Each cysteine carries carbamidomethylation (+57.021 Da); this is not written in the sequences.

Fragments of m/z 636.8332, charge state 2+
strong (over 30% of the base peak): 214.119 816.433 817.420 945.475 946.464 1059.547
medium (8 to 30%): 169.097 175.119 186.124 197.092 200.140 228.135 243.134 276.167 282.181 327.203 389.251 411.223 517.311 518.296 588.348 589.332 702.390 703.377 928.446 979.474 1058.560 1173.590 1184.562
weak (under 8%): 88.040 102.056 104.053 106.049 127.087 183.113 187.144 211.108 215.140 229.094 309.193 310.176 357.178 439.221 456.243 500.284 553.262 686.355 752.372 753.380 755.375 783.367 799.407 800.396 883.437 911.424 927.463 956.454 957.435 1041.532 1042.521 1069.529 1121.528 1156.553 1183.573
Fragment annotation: y1+ +R = 175.12 | y2+ +T = 276.17 | y3+ +I = 389.25 | y4+ +Q(+0.98) = 518.30 | y5+ +A = 589.33 | y6+ +N = 703.38 | y7+ +N = 817.42 | y8+ +E = 946.46 | y9+ +L = 1059.55 | y10+ +N = 1173.59 | b2+ +VN = 214.12 | b3+ +L = 327.20 | b4+ +E = 456.24 | b7+ +NNA = 755.38 | y4-H2O+ = 500.28 | y6-NH3+ = 686.36 | y7-H2O+ = 799.41 | y7-NH3+ = 800.40 | y8-H2O+ = 928.45 | y9-H2O+ = 1041.53 | y9-NH3+ = 1042.52 | y10-NH3+ = 1156.55 | b2-NH3+ = 197.09 | b3-H2O+ = 309.19 | b3-NH3+ = 310.18 | b4-NH3+ = 439.22 | b5-NH3+ = 553.26 | a2+ = 186.12 | int IT-CO = 187.14 | int NL-CO = 200.14 | int IT = 215.14 | int NL = 228.14 | int NN = 229.09 | int LE = 243.13 | int NLE = 357.18 | E immonium = 102.06
Shortlist:
* VNLENNAQ(+0.98)ITR [55%]
* VNLENN(+0.98)AQITR [35%]
* VNLEN(+0.98)NAQITR [10%]
The peaks do not settle the modification site.
Organism: Flavobacterium johnsoniae

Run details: The sample material stems from Flavobacterium johnsoniae. Conditions of this sample: strain: CJ1827 (streptomycin-resistant derivative of ATCC 17061); material: cell lysate; medium: Casitone Yeast Extract (CYE); extract: anti-GFP co-immunoprecipitation after DSSO cross-linking. Proteolysis was carried out with trypsin. The peptides were measured on Q Exactive Plus. These are deconvoluted peaks, so an ion of higher charge, the precursor included, can appear at its 1+ m/z.